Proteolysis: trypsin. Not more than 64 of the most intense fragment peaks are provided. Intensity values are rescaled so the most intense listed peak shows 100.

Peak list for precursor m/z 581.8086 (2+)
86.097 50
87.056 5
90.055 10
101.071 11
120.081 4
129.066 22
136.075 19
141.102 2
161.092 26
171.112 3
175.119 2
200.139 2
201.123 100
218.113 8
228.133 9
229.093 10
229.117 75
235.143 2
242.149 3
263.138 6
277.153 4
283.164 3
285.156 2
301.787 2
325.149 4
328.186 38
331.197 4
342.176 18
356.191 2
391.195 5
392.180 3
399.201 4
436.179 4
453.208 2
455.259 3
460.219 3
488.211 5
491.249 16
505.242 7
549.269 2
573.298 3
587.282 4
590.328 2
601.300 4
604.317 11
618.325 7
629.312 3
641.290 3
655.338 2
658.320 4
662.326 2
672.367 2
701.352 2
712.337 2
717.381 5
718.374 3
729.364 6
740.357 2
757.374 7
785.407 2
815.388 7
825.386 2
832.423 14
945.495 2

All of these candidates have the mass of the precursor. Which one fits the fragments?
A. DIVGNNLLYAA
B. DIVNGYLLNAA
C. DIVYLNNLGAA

Answer: C

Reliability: 99%
Peak assignments:
imm L/I	86.097
imm N	87.056
y1	90.055
int(GA-CO)	101.071
int(GA)	129.066
imm Y	136.075
y2	161.092
int(LG)	171.112
int(LN-CO)	200.139
a2	201.123
y3	218.113
int(LN)	228.133
int(NN)	229.093
b2	229.117
int(VY-CO)	235.143
int(LGA)	242.149
int(VY)	263.138
int(YL)	277.153
int(NLG)	285.156
b3	328.186
y4	331.197
int(LNN)	342.176
int(NLGA)	356.191
int(YLN)	391.195
int(LNNL)	455.259
b4	491.249
int(YLNN)	505.242
p-NH3^2+	573.298
y7-NH3	655.338
y7	672.367
b6-NH3	701.352
b6	718.374
b7-NH3	815.388
b7	832.423
b8	945.495